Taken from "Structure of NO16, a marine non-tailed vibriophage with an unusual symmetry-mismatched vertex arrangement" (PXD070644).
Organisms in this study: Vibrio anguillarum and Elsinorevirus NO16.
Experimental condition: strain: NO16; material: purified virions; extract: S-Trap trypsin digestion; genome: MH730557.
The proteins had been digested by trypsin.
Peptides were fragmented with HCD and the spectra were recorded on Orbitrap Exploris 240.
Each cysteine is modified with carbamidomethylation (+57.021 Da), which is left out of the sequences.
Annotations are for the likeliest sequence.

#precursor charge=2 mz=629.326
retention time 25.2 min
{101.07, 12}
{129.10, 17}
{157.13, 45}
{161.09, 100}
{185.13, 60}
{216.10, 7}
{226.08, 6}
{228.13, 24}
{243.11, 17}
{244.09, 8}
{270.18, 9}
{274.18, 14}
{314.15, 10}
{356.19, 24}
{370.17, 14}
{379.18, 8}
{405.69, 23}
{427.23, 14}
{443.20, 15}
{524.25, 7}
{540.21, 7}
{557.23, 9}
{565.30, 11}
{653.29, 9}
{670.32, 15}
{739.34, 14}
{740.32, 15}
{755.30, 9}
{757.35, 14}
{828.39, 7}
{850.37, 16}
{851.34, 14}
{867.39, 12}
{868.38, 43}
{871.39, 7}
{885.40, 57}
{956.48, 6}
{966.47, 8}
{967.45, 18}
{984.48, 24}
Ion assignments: 161.09 [y2+ +AA], 274.18 [y3+ +L], 228.13 [b2+ +IN], 356.19 [b3+ +Q], 427.23 [b4+ +A], 670.32 [b6+ +NE], 757.35 [b7+ +S], 828.39 [b8+ +A], 885.40 [b9+ +G], 984.48 [b10+ +V], 524.25 [b5-NH3+], 653.29 [b6-NH3+], 739.34 [b7-H2O+], 740.32 [b7-NH3+], 867.39 [b9-H2O+], 868.38 [b9-NH3+], 966.47 [b10-H2O+], 967.45 [b10-NH3+], 956.48 [a10+], 157.13 [int LA-CO], 185.13 [int LA], 216.10 [int SAG], 226.08 [int NE-H2O], 243.11 [int NQ], 244.09 [int NE], 270.18 [int GVL], 314.15 [int NQA], 101.07 [immonium Q]
Top candidate: INQANESAGVLAA
Probability: 0.99
Modified residues: none
Calculated monoisotopic mass: 1256.6361 Da
Explained intensity: 80%
Neutral mass: 1256.637 Da